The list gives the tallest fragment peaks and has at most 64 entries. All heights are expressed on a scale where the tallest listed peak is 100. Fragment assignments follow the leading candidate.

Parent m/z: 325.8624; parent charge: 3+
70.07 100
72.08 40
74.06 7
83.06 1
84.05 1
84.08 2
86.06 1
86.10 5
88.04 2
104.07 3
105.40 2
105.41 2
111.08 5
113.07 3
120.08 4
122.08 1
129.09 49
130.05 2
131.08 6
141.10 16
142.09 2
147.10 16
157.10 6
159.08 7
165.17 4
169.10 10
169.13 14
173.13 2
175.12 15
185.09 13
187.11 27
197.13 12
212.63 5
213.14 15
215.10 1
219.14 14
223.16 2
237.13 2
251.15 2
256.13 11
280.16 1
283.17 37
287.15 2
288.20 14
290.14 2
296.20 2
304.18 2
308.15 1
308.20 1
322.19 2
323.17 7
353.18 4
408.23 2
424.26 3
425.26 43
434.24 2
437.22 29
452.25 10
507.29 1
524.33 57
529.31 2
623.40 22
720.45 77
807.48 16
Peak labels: y(1)+ +R = 175.12 | y(2)+ +I = 288.20 | y(3)+ +H = 425.26 | y(3)++ = 213.14 | y(4)+ +V = 524.33 | y(5)+ +V = 623.40 | y(6)+ +P = 720.45 | y(7)+ +S = 807.48 | b(2)+ +PA = 169.10 | b(3)+ +S = 256.13 | b(4)+ +P = 353.18 | b(5)+ +V = 452.25 | y(3)-NH3+ = 408.23 | b(5)-H2O+ = 434.24 | a(2)+ = 141.10 | a(5)+ = 424.26 | internal AS-CO = 131.08 | internal SP-CO = 157.10 | internal AS = 159.08 | internal PV-CO = 169.13 | internal SP = 185.09 | internal PV = 197.13 | internal HI-CO = 223.16 | internal VH = 237.13 | internal HI = 251.15 | internal PVV = 296.20 | immonium P = 70.07 | immonium V = 72.08 | immonium L/I = 86.10
Proposed sequence: PASPVVHIR (99%)
Elemental formula: C44H74N14O11 | Cleavages seen: 7 of 8 | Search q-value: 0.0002 | Organism: Homo sapiens | Precursor neutral mass: 974.565 Da

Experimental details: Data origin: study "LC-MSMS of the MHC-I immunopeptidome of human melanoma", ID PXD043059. The sample derives from Homo sapiens. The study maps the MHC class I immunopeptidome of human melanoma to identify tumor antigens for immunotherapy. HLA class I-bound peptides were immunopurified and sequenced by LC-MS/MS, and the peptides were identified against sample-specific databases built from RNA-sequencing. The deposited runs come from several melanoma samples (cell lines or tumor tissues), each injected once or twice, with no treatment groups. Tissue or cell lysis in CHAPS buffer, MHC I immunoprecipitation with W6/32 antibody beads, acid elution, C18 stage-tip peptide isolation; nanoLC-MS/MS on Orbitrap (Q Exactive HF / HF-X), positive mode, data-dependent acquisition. Enzyme: none (no digestion step).